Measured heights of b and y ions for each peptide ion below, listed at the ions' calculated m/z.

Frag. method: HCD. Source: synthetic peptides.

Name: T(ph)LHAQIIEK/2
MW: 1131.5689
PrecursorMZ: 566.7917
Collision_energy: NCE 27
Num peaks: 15
147.113 29 y1
276.155 26 y2
295.105 1 b2
389.239 8 y3
419.743 100 y7^2
432.164 4 b3
476.285 27 y8^2
502.324 4 y4
630.382 10 y5
631.260 2 b5
701.419 80 y6
744.344 3 b6
838.478 26 y7
857.428 3 b7
951.562 10 y8

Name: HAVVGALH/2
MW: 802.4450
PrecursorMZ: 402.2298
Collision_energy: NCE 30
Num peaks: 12
156.077 100 y1
209.103 38 b2
269.161 14 y2
308.172 11 b3
397.219 10 y4
407.240 8 b4
464.262 5 b5
496.288 11 y5
535.299 26 b6
595.356 25 y6
648.383 26 b7
666.393 19 y7

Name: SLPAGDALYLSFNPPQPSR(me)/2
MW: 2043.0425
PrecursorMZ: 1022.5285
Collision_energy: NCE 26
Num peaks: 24
189.135 3 y1
298.176 1 b3
373.219 24 y3
501.278 2 y4
598.331 8 y5
612.299 6 b7
660.341 1 y11^2
695.383 100 y6
725.383 9 b8
809.426 24 y7
888.446 10 b9
922.471 86 y17^2
956.495 19 y8
1001.530 7 b10
1043.527 45 y9
1088.562 3 b11
1156.611 32 y10
1319.674 32 y11
1349.674 12 b13
1432.758 11 y12
1503.795 5 y13
1618.822 1 y14
1671.838 2 b16
1675.844 3 y15

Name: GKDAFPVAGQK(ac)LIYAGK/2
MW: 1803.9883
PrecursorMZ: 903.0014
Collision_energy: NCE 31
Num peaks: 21
147.113 3 y1
186.124 16 b2
204.134 15 y2
275.171 11 y3
301.151 17 b3
372.188 19 b4
438.235 25 y4
519.256 26 b5
551.319 9 y5
643.877 8 y12^2
664.403 9 y6
715.377 5 b7
786.414 6 b8
834.508 6 y7
1019.588 17 y9
1090.625 21 y10
1141.600 2 b11
1254.684 3 b12
1286.747 100 y12
1367.768 5 b13
1433.815 12 y13

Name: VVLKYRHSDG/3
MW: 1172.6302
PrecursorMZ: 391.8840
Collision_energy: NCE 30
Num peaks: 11
191.066 4 y2
199.144 13 b2
278.098 5 y3
415.157 4 y4
431.712 58 y7^2
488.254 100 y8^2
537.788 58 y9^2
571.258 10 y5
734.322 86 y6
862.417 48 y7
975.501 8 y8

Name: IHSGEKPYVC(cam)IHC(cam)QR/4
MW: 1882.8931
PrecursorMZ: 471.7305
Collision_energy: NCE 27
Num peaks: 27
175.119 2 y1
251.150 29 b2
300.637 5 y4^2
303.178 2 y2
338.182 3 b3
357.179 1 y5^2
375.201 1 b7^2
411.527 36 y9^3
437.195 5 y6^2
454.225 2 y10^3
463.208 14 y3
486.729 10 y7^2
497.239 1 y11^3
516.247 6 y12^3
524.246 8 b5
545.257 100 y13^3
568.260 11 y8^2
586.282 4 b10^2
590.944 32 y14^3
600.267 12 y4
616.787 42 y9^2
652.341 4 b6
680.834 3 y10^2
713.351 3 y5
817.382 2 y13^2
873.382 5 y6
972.450 2 y7